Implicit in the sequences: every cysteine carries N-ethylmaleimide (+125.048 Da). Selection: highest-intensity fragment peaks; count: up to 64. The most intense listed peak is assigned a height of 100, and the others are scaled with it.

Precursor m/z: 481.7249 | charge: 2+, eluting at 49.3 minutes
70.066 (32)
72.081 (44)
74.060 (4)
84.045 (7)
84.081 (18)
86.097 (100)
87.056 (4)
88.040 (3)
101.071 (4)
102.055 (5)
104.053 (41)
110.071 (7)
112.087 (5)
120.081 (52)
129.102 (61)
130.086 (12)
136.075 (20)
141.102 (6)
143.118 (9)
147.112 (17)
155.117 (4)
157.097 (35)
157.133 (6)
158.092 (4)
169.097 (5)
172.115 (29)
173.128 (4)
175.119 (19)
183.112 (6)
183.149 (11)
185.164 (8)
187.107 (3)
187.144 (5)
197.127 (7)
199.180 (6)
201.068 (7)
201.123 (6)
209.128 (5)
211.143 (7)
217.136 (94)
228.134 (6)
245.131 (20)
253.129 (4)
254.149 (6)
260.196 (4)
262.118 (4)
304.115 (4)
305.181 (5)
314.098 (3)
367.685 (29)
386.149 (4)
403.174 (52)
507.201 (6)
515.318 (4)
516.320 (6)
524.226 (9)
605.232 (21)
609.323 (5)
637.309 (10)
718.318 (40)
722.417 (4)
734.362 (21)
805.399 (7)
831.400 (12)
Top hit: MLLSDCR
How sure: 0.99
Modified residues: only the fixed ones
Formula: C39H67N11O13S2
Theoretical neutral mass: 961.4361 Da
Error: -0.9 ppm
Explained intensity: 43%
Backbone bonds with an ion: 5 of 6
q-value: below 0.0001
Source protein: Leucine-rich PPR motif-containing protein, mitochondrial (Lrpprc, Q5SGE0)
Location: 1037-1043
Protein's organism: Rattus norvegicus
Measured neutral mass: 961.435 Da
Order not shown by the fragments: S4-D5
Fragment matches:
imm. L/I 86.097
a2 217.136
y2 403.174
imm. M 104.053
y5 718.318
y4 605.232
b2 245.131
y1 175.119
y6 831.400
internal-LS-H2O 183.112
internal-LS 201.123
imm. R-NH3 112.087
y2-NH3 386.149
internal-LS-CO 173.128
y1-NH3 158.092
imm. D 88.040

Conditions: Sample organism: Rattus norvegicus. Study of how hyperglycemia affects heart sensitivity to ischemia-reperfusion. Isolated rat hearts were perfused ex vivo with normoglycemic or hyperglycemic Krebs-Henseleit buffer and submitted to ischemia-reperfusion, and cardiac mitochondria were analysed by label-free shotgun proteomics. Protein digestion was performed with trypsin. MS/MS acquired on Q Exactive HF.